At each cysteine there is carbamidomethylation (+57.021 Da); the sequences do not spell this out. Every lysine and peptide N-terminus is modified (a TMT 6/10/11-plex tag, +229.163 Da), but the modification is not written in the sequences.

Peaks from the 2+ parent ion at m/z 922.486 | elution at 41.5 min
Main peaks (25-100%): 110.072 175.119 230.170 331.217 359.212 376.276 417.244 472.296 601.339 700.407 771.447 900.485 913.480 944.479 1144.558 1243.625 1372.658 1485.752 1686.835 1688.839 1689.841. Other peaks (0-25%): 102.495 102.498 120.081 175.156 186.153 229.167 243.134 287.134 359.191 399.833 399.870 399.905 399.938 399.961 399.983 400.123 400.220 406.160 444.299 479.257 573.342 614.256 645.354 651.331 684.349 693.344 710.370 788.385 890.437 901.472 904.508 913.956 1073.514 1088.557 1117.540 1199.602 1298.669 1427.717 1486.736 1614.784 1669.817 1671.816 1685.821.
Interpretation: ELEVAEGGGQVELER [firm, 99%]
Mods: only the fixed ones | Molecular formula: C75[13C]4H131N20[15N]O29 | Theoretical neutral mass: 1842.9526 Da | Cleavages seen: 10 of 14 | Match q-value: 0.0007 | Precursor neutral mass: 1842.957 Da | Order taken from the database: G7-Q10, L13-E14
Peak identities: 230.170 whole tag, 601.339 b3+, 175.119 y1+, 359.212 b1+, 944.479 y9+, 1144.558 y11+, 1243.625 y12+, 700.407 b4+, 1485.752 y14+, 771.447 b5+, 472.296 b2+, 331.217 a1+, 900.485 b6+, 913.480 parent-H2O++, 1372.658 y13+, 417.244 y3+, 1073.514 y10+, 1199.602 b10+, 573.342 a3+, 1427.717 b12+, 243.134 internal LE, 444.299 a2+, 1298.669 b11+, 400.220 y3-NH3+, 645.354 y5+, 287.134 y2-NH3+

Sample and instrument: The biological material was derived from Rattus norvegicus. The proteins had been digested by trypsin. MS instrument: Q Exactive | fragmentation: HCD.